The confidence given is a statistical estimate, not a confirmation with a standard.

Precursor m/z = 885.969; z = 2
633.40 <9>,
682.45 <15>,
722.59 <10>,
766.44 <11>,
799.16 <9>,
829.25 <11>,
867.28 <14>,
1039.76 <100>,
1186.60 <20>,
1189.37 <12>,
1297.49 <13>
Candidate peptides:
1. LVDADAFPLFHAWLR	99%
PTMs: none; Theoretical neutral mass: 1769.9253 Da; Cleavages seen: 6 of 14; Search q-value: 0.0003; Source protein: glutathione transferase (P0017D10.7, A0A0P0WME9); Observed mass: 1769.923 Da; Stretches of unproven order: L1-D3, A4-A6, P8-F10, H11-A12, W13-L14
Ion assignments: [(682.45, "y5"), (1039.76, "y8"), (1186.60, "y9"), (722.59, "y12(2+)"), (1297.49, "b12"), (799.16, "b14(2+)"), (829.25, "b8 or y6")]

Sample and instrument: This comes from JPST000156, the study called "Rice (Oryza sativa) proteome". Taxon: Oryza sativa. The sample: material: undifferentiated cultured cells; extract: tryptic digest. The sample was digested using trypsin. Instrument | LTQ Orbitrap. Fragment masses are of low resolution, good to about 0.5 m/z.